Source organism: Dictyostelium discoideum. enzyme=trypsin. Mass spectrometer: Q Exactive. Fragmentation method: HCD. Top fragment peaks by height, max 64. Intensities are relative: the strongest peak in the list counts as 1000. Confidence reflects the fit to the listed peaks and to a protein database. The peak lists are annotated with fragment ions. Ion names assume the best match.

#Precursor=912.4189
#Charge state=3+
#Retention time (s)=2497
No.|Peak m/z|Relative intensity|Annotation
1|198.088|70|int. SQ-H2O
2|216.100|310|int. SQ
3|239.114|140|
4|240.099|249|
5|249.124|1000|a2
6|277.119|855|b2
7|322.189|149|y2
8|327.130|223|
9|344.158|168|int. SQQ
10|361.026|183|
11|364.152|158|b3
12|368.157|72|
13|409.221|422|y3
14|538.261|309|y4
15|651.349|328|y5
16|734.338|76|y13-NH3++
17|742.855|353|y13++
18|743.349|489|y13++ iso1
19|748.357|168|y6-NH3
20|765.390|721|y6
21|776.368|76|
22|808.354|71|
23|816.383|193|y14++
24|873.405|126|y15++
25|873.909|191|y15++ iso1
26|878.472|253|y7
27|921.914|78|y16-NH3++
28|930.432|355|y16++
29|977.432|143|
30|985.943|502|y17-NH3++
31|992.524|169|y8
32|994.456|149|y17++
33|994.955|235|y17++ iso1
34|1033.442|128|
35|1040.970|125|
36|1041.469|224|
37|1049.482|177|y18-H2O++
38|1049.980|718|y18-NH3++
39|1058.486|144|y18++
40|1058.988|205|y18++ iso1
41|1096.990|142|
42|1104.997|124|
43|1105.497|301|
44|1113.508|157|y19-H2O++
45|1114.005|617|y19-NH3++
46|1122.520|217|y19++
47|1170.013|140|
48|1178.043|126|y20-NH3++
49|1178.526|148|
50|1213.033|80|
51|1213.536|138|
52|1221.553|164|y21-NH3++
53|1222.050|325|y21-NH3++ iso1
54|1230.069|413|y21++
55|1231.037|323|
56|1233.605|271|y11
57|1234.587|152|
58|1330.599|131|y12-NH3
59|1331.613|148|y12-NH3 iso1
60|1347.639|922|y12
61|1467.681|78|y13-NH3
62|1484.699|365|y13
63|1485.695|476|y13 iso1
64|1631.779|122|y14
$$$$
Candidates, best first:
#1 FESQQQQNNFHNN[Ammonia-loss]GSNINLESFR | possible
#2 FESQQQQNNFHN[Ammonia-loss]NGSNINLESFR | unlikely
Positional isomers that this scan does not fully resolve.
Precursor neutral mass: 2734.235 Da